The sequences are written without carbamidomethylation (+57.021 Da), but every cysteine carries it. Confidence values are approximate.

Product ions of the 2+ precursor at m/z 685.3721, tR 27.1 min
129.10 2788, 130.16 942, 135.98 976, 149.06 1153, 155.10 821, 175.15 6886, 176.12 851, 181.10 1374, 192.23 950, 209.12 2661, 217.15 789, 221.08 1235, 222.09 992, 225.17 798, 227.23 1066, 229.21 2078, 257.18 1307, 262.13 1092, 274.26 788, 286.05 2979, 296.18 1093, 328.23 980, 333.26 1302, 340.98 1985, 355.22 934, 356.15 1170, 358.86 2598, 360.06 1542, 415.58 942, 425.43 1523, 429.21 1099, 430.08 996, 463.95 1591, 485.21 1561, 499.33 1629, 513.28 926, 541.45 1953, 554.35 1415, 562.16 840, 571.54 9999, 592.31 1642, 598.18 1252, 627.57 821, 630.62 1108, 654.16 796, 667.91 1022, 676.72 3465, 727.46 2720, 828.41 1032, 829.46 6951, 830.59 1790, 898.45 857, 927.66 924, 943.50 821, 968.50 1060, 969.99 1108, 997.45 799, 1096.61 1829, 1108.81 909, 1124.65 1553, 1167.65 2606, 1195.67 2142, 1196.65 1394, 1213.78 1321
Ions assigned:
175.15 y1
229.21 b2
257.18 y2-17
274.26 y2
286.05 b3
328.23 y3-17
463.95 b9^2
513.28 a5 or b10^2
541.45 b5
571.54 y11^2
676.72 parent-18^2
829.46 y8
830.59 y8 isotope
898.45 a9
968.50 y9-17
997.45 a10
1096.61 b11
1124.65 y11-17
1167.65 a12
1195.67 b12
1196.65 b12 isotope
Potential peptides:
  VEGVRPGCAVAVR (0.99)
Elemental formula: C57H100N20O17S
Matched intensity: 50%
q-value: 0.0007
Organism: Mycolicibacterium smegmatis
Measured neutral mass: 1368.730 Da
Residues whose order the peaks leave open: V1-E2, V4-R5, P6-A9, V10-A11

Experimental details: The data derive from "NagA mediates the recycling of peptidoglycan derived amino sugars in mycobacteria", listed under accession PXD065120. Sample species: Mycolicibacterium smegmatis. Conditions of this sample: material: whole cells; medium: Middlebrook 7H9; time: mid-exponential phase (OD600 0.8); genotype: wild type. Enzyme used for proteolysis: trypsin. Spectra from Orbitrap Fusion. Expect fragment mass errors of up to 0.5 m/z.